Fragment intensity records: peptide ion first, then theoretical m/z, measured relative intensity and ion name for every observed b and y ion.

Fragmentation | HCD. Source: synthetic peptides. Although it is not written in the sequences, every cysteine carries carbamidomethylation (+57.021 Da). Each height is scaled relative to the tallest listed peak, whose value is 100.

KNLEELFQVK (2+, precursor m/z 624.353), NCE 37
147.113 100 y1
246.181 78 y2
356.229 62 b3
364.203 5 b6^2
374.240 53 y3
437.737 4 b7^2
485.272 32 b4
521.308 78 y4
614.314 34 b5
634.392 41 y5
727.398 80 b6
763.435 40 y6
874.467 61 b7
892.477 58 y7
1002.525 24 b8
1005.562 47 y8
1101.594 4 b9
1119.604 47 y9

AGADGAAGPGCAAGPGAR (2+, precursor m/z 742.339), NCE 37
129.066 18 b2
175.119 9 y1
200.103 7 b3
315.130 15 b4
372.151 13 b5
400.230 11 y4
443.188 8 b6
457.252 19 y5
528.289 18 y6
599.326 11 y7
816.378 19 y9
913.431 63 y10
970.452 100 y11
1041.489 56 y12
1169.548 12 y14

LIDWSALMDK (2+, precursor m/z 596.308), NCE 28
147.113 2 y1
227.175 23 b2
262.140 4 y2
342.202 10 b3
393.180 5 y3
506.264 3 y4
528.282 1 b4
539.766 1 y9^2
577.301 5 y5
664.333 16 y6
686.351 1 b6
799.435 1 b7
850.413 17 y7
930.475 1 b8
965.440 100 y8
1078.524 8 y9

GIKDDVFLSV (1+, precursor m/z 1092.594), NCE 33
171.113 7 b2
205.118 7 y2
299.208 10 b3
414.235 59 b4
465.271 4 y4
529.262 100 b5
628.330 80 b6
775.398 54 b7
888.483 43 b8
922.488 13 y8
975.515 20 b9

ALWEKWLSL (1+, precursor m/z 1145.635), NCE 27
371.208 11 b3
500.250 32 b4
628.345 20 b5
646.392 14 y5
775.435 6 y6
814.425 81 b6
927.509 100 b7
961.514 8 y7
1014.541 38 b8